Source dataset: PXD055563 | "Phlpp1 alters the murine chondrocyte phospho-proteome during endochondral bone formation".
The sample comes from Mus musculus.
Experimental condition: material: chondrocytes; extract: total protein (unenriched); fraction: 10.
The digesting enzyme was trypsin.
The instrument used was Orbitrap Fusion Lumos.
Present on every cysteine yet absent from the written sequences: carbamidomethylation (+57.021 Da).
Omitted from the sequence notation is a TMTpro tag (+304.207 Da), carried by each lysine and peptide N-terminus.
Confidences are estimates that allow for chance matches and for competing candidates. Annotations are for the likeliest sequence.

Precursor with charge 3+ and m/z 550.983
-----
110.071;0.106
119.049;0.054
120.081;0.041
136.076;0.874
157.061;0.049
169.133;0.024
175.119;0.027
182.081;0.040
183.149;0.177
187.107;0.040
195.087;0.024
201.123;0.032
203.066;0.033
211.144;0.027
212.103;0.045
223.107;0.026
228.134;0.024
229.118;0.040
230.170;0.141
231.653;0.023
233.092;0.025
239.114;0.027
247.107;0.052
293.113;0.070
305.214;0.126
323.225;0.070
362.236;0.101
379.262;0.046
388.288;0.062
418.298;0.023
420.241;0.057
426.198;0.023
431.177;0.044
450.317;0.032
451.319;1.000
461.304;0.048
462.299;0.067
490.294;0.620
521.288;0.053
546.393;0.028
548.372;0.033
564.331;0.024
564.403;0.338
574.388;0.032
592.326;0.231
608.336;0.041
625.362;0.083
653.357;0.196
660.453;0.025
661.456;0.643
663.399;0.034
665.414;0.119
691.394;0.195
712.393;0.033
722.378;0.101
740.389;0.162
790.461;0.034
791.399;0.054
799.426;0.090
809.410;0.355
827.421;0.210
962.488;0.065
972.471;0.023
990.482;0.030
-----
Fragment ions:
  451.319 y1 +K
  564.403 y2 +I
  661.456 y3 +P
  362.236 b1 +G
  490.294 b2 +Q
  653.357 b3 +Y
  740.389 b4 +S
  827.421 b5 +S
  990.482 b6 +Y
  546.393 y2-18
  722.378 b4-18
  809.410 b5-18
  972.471 b6-18
  462.299 a2
  625.362 a3
  712.393 a4
  799.426 a5
  962.488 a6
  183.149 internal PI-28
  211.144 internal PI
  136.076 Imm-Y
  305.214 intact tag
Matches:
1. GQYSSYPIK | 0.99
Explained intensity: 71%
Source protein: Protein transport protein Sec61 subunit alpha isoform 2 (Sec61a2, Q9JLR1)
Residues the ladder does not order: none